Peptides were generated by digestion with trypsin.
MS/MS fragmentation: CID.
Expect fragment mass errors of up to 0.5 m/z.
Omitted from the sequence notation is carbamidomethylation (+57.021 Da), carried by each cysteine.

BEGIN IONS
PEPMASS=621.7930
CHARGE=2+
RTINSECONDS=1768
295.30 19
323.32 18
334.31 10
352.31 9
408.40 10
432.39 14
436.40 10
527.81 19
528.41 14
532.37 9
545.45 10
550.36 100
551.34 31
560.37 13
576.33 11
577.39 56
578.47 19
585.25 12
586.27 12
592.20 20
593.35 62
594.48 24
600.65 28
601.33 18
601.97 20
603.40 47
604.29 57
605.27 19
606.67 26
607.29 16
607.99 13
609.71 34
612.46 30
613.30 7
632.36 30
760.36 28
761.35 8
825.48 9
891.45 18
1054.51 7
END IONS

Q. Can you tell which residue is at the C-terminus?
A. It is arginine (R).

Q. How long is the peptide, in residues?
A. Length: 10 residues.

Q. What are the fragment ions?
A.
y3	432.39
y4	545.45
y5	632.36
y6	760.36
y7	891.45
y8	1054.51
y8²⁺	527.81
b3	352.31
b3-H2O	334.31
b5-H2O	593.35
b5-H2O M+1	594.48
y6 M+1	761.35

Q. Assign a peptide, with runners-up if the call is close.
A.
1. STYMQSLQER: 0.99

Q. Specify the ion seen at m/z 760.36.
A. For m/z 760.36, the assignment is y6: the last 6 residues (QSLQER), charge 1+.

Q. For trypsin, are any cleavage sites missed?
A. None present.